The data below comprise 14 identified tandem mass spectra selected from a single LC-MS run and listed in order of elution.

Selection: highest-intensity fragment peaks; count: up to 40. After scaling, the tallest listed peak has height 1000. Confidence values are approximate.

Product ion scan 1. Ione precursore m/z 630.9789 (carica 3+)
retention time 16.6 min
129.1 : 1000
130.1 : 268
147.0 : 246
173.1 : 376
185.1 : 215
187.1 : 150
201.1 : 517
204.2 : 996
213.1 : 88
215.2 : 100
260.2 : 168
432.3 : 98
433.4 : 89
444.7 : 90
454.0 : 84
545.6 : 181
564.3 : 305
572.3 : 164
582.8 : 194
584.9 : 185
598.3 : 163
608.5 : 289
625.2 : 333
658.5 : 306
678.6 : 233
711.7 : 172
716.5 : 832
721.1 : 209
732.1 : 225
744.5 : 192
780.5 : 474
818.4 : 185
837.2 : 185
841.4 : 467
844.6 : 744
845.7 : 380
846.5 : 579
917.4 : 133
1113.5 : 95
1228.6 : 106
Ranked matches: {"AEMKDTGIQVDRDLDGK": "confident, 99%"}
Assigned peaks: 129.1 = y1-H2O, 147.0 = y1, 173.1 = a2, 187.1 = y2-NH3, 201.1 = b2, 204.2 = y2, 432.3 = y4, 564.3 = y15+++, 608.5 = y11++, 625.2 = precursor-H2O+++, 716.5 = y13++, 780.5 = y14++, 818.4 = y7, 844.6 = b15++, 917.4 = y8

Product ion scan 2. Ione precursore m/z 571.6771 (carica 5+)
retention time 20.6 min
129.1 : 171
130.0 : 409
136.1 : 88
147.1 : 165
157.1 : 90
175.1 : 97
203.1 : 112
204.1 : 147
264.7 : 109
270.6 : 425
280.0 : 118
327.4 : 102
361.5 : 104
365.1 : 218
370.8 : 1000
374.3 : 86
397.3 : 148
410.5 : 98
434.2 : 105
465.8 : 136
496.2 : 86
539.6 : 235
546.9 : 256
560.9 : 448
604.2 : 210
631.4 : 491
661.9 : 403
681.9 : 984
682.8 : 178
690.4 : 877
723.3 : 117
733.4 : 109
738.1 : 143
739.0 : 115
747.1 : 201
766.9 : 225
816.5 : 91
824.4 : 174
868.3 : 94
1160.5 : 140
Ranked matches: {"RAPTRGTPPWSDGLTTDDSERPQEGK": "fairly confident, 90%"}
Assigned peaks: 129.1 = a1 or y1-H2O, 130.0 = y1-NH3, 147.1 = y1, 204.1 = y2, 370.8 = b7++, 465.8 = y8++, 560.9 = b10++, 604.2 = b11++ or b17+++, 631.4 = y11++, 661.9 = b12++, 690.4 = b13++, 723.3 = b7-NH3, 738.1 = b14-H2O++ or y13++, 747.1 = b14++, 766.9 = y14++, 824.4 = y15++, 868.3 = y16++, 1160.5 = y10

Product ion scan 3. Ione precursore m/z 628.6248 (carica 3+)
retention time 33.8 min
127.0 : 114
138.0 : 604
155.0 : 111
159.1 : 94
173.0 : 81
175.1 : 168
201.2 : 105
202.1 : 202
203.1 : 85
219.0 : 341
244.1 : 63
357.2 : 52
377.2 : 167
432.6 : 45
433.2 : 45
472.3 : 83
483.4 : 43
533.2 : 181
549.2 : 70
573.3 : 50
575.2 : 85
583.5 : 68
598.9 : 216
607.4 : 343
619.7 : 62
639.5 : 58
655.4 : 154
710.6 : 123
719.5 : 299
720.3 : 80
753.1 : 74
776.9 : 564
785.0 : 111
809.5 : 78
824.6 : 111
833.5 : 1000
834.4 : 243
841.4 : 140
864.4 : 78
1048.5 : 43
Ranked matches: {"AM(ox)LDQLMGTSRDGDTTR": "confident, 99%"}
Assigned peaks: 175.1 = y1, 201.2 = b2-H2O, 219.0 = b2, 377.2 = y3, 533.2 = y10++ or b10++, 549.2 = y5, 575.2 = b5, 598.9 = y11++, 655.4 = y12++, 710.6 = y13-H2O++, 719.5 = y13++, 776.9 = y14++, 824.6 = y15-H2O++, 833.5 = y15++, 1048.5 = y10-NH3

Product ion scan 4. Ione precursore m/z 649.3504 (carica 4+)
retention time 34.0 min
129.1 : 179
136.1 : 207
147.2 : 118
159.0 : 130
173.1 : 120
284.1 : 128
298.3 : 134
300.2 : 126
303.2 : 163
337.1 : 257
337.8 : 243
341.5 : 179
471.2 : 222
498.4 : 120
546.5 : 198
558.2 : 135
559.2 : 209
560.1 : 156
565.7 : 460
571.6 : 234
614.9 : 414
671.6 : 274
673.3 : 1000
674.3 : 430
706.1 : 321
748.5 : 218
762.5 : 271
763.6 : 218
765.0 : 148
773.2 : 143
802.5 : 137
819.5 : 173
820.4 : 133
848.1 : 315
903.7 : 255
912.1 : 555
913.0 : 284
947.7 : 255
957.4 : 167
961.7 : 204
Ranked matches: {"RLSTHSPFRTLNINGQVPTGDGVK": "fairly confident, 90%"}
Assigned peaks: 129.1 = a1 or y1-H2O, 147.2 = y1, 298.3 = b5++, 303.2 = y3, 471.2 = b12+++, 565.7 = b15+++, 673.3 = y7, 674.3 = y7 iso1, 706.1 = b12++, 762.5 = b13++, 765.0 = b21+++, 819.5 = b14++, 848.1 = b15++, 912.1 = b16++, 957.4 = y10, 961.7 = b17++

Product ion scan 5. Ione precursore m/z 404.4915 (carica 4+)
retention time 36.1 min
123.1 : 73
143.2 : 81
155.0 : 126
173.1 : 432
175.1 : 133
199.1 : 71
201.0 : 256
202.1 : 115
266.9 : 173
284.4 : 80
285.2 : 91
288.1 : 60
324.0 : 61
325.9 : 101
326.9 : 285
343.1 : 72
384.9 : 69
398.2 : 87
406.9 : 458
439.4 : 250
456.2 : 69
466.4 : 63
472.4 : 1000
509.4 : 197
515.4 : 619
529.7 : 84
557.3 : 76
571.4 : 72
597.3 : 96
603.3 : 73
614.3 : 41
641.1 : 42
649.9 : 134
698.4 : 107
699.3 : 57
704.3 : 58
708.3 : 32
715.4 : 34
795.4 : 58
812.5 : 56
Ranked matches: {"AEVTRFVPTALRVR": "confident, 99%"}
Assigned peaks: 173.1 = a2, 175.1 = y1, 201.0 = b2, 398.2 = y7-NH3++ or y7-H2O++, 406.9 = y7++, 439.4 = y11+++, 456.2 = y8++, 472.4 = y12+++, 515.4 = y13+++, 529.7 = y9++, 557.3 = b5, 597.3 = y5-NH3, 614.3 = y5, 698.4 = y6-NH3, 699.3 = y6-NH3 iso1, 704.3 = b6, 715.4 = y6, 812.5 = y7

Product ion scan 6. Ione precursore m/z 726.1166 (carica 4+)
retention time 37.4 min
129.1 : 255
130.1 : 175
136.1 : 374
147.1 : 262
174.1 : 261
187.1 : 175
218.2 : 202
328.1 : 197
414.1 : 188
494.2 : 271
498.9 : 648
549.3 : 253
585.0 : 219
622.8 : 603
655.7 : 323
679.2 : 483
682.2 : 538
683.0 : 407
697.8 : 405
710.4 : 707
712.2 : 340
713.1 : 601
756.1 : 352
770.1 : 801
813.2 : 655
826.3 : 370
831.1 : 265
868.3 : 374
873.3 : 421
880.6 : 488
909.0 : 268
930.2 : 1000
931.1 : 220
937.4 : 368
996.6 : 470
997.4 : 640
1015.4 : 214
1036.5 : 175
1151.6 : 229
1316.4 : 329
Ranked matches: {"IGQDYKGRVSVPTHPDDVGDASLTM(ox)VK": "fairly confident, 90%"}
Assigned peaks: 129.1 = y1-H2O, 136.1 = immonium Y, 147.1 = y1, 414.1 = b4, 494.2 = y4, 549.3 = a5, 622.8 = b17+++, 655.7 = b18+++, 682.2 = y13++, 713.1 = b20+++, 770.1 = b14++, 868.3 = y24+++, 880.6 = y8, 930.2 = y26+++, 937.4 = y9, 1036.5 = y10, 1151.6 = y11

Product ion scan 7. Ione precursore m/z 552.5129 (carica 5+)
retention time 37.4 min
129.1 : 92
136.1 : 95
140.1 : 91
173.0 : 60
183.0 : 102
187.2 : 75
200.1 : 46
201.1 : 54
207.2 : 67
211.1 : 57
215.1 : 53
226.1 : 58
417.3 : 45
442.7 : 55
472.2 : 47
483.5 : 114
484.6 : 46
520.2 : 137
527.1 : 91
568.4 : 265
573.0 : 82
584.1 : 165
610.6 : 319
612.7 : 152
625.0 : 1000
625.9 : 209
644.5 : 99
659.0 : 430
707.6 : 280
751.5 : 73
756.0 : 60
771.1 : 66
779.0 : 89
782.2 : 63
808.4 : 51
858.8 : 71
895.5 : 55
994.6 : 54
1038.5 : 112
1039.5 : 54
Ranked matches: {"LPPGRKPPGPPPGPPPPQVLQMYGRK": "fairly confident, 90%"}
Assigned peaks: 129.1 = y1-H2O, 136.1 = immonium Y, 183.0 = a2 or b4++, 211.1 = b2, 610.6 = y10++, 625.0 = b13++, 659.0 = y11++, 707.6 = y12++, 756.0 = y13++, 782.2 = y6, 895.5 = y7, 994.6 = y8

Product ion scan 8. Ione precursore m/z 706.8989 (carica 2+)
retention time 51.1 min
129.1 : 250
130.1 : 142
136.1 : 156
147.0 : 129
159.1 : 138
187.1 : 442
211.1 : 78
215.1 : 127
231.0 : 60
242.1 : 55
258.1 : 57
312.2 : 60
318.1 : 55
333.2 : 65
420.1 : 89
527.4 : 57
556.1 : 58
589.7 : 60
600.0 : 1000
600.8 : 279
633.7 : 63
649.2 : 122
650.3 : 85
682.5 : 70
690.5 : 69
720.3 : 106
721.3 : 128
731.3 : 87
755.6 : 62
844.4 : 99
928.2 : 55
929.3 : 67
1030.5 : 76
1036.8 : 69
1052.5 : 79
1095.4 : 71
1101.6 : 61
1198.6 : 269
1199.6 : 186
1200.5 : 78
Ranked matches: {"TLPAWIREGLEK": "confident, 99%"}
Assigned peaks: 129.1 = y1-H2O, 147.0 = y1, 159.1 = immonium W, 187.1 = a2, 215.1 = b2, 258.1 = y2-H2O, 312.2 = b3, 600.0 = y10++, 682.5 = b6, 731.3 = y6, 844.4 = y7, 1030.5 = y8, 1101.6 = y9, 1198.6 = y10, 1199.6 = y10 iso1

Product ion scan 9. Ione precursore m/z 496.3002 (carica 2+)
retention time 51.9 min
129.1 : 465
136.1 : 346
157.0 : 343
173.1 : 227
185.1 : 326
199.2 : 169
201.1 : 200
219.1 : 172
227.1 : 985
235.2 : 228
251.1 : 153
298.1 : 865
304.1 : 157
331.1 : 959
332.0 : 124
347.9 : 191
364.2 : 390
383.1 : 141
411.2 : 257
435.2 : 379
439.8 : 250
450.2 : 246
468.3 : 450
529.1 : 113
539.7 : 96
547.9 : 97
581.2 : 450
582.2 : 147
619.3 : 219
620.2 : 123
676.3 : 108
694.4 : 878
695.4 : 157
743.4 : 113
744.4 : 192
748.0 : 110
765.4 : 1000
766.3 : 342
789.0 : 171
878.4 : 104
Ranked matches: {"(ac)-ALALIHPSK": "confident, 99%"}
Assigned peaks: 129.1 = y1-H2O, 199.2 = a2, 227.1 = b2, 298.1 = b3, 331.1 = y3, 347.9 = y6++, 411.2 = b4, 439.8 = y8++, 450.2 = y4-H2O, 468.3 = y4, 581.2 = y5, 582.2 = y5 iso1, 694.4 = y6, 695.4 = y6 iso1, 765.4 = y7, 766.3 = y7 iso1, 878.4 = y8

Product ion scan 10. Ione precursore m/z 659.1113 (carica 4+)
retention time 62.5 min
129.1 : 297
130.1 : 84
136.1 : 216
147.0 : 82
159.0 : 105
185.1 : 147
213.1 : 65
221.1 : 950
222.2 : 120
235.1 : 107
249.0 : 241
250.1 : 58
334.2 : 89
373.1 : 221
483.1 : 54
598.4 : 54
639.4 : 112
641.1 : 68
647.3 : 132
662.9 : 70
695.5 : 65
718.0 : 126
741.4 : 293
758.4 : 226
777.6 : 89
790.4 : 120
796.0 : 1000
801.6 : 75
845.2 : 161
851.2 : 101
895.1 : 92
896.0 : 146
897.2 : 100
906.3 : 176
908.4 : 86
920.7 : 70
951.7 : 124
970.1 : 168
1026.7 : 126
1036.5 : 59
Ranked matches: {"TFYAVLKGTVLYLQKDEYKPEK": "confident, 99%"}
Assigned peaks: 129.1 = y1-H2O, 136.1 = immonium Y, 147.0 = y1, 221.1 = a2, 249.0 = b2, 373.1 = y3, 483.1 = b4, 639.4 = y10++, 641.1 = y16-H2O+++, 647.3 = y5-NH3 or y16+++, 695.5 = b6, 718.0 = y18+++, 777.6 = y12++, 796.0 = y20+++, 845.2 = y21+++, 906.3 = y15++, 908.4 = y7, 970.1 = y16++, 1026.7 = y17++, 1036.5 = y8

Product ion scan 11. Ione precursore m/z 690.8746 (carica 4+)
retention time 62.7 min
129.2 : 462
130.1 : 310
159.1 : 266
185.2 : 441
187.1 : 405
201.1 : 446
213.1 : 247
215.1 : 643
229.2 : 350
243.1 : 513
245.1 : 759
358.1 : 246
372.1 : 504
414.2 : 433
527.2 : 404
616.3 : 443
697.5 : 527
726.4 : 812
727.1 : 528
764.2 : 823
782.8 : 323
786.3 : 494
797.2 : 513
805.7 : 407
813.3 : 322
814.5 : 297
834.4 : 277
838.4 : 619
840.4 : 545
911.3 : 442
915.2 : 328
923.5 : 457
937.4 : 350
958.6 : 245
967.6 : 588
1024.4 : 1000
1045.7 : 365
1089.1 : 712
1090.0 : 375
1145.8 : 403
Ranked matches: {"IEEVLSGVLDTELRYKPDLKEASR": "fairly confident, 90%"}
Assigned peaks: 215.1 = a2, 243.1 = b2, 372.1 = b3, 616.3 = b16+++, 697.5 = y18+++, 726.4 = y19+++, 764.2 = y20+++, 797.2 = y21+++, 840.4 = y22+++, 911.3 = y15++, 923.5 = b16++, 958.6 = y16-H2O++, 967.6 = y16++, 1045.7 = y18++, 1089.1 = y19++, 1145.8 = y20++

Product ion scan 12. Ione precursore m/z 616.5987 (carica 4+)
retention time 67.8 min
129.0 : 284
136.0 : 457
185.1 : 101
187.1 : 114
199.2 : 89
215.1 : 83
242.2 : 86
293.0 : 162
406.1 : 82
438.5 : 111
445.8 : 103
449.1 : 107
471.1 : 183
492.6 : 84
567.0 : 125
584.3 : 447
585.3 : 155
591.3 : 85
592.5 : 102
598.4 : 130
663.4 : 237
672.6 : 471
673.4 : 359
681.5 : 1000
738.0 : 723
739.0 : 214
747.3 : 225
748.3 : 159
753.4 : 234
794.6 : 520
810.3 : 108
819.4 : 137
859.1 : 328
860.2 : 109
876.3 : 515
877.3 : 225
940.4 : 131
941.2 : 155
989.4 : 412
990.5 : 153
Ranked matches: {"KQDVIYELIQTELHHVRTLK": "confident, 99%"}
Assigned peaks: 129.0 = y1-H2O or b2++, 136.0 = immonium Y, 293.0 = b5++, 438.5 = b7++, 445.8 = y7++, 471.1 = b4, 492.6 = y12+++, 567.0 = y9++ or y14-H2O+++, 584.3 = b5, 585.3 = b5 iso1, 681.5 = y11++, 738.0 = y12++, 747.3 = b6, 753.4 = y6, 794.6 = y13++, 859.1 = y14++, 876.3 = b7, 877.3 = b7 iso1, 940.4 = y15++, 989.4 = b8, 990.5 = b8 iso1

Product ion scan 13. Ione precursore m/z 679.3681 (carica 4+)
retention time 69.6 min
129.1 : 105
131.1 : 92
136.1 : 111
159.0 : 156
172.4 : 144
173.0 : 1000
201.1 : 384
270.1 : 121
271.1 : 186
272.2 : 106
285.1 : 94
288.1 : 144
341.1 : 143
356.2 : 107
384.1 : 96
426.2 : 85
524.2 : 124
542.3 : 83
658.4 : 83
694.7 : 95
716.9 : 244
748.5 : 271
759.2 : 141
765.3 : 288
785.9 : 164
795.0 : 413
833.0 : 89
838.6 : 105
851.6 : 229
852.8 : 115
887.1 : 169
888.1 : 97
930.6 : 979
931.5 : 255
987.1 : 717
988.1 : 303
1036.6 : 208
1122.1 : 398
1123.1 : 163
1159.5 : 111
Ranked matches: {"SLSALGNVISALAEGTKTHVPYRDSK": "confident, 99%"}
Assigned peaks: 129.1 = y1-H2O, 136.1 = immonium Y, 173.0 = a2, 201.1 = b2, 270.1 = b3-H2O, 288.1 = b3, 341.1 = b4-H2O, 658.4 = y18+++, 748.5 = y21+++ or y6-NH3, 759.2 = y13++, 765.3 = y6, 795.0 = y14++, 851.6 = y15++, 887.1 = y16++, 930.6 = y17++, 987.1 = y18++, 1036.6 = y19++, 1122.1 = y21++

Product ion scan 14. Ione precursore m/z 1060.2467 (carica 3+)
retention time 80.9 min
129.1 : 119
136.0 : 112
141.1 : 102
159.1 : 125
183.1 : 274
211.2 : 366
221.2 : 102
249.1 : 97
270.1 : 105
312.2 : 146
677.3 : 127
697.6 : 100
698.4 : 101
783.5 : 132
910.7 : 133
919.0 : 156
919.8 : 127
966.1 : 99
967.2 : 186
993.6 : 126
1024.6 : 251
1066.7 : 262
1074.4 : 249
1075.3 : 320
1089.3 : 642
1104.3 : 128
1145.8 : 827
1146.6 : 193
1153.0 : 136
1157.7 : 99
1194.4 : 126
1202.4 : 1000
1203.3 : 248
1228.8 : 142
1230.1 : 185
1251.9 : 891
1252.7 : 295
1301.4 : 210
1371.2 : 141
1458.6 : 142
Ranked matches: {"FDSNNVVLIEDNGNPVGTRIKIPIPTSLR": "fairly confident, 90%"}
Assigned peaks: 270.1 = y2-H2O, 677.3 = b6, 783.5 = y7, 967.2 = y18++, 1024.6 = y9 or y19++, 1089.3 = y20++, 1145.8 = y21++, 1202.4 = y22++, 1251.9 = y23++, 1301.4 = y24++, 1458.6 = y27++

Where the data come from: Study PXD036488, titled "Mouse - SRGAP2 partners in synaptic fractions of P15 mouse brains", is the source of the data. Sample species: Mus musculus. Experimental condition: strain: Swiss; material: brain synaptic membrane fraction; time: postnatal day 15; extract: co-immunoprecipitation, on-bead tryptic digest. The enzyme used for digestion was trypsin. These are HCD spectra acquired on Orbitrap Fusion. Fragment m/z values are accurate only to about 0.5.